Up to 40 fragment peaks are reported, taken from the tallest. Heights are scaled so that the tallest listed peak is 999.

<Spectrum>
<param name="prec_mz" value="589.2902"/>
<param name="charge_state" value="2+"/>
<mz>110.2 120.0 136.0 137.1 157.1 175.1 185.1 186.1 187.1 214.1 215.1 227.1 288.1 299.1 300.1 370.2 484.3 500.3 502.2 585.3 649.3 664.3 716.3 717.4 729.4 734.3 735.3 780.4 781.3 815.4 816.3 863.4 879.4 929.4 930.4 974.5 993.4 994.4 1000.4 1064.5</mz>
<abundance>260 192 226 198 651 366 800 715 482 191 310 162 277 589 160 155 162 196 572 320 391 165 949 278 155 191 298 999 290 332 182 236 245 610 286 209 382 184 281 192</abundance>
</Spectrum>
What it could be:
1) LANVMM[Oxidation]GPYR[Label:13C(6)15N(4)] | 95%
Calculated monoisotopic mass: 1176.5659 Da; Intensity explained: 42%; Bond coverage: 6 of 9; Source protein: Vinculin (VCL, P18206); Residues: 529-538; Precursor neutral mass: 1176.566 Da; Stretches of unproven order: G7-R10
Peak labels:
502.2,y4
649.3,y5
780.4,y6
879.4,y7
993.4,y8
1064.5,y9
299.1,b3
484.3,y4-18
157.1,a2
370.2,a4
185.1,y1 or b2
136.0,imm Y
781.3,y6 iso1
994.4,y8 iso1

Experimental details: Species sampled: Homo sapiens. What were the spectra measured on? Orbitrap Fusion. Fragment masses are of low resolution, good to about 0.5 m/z.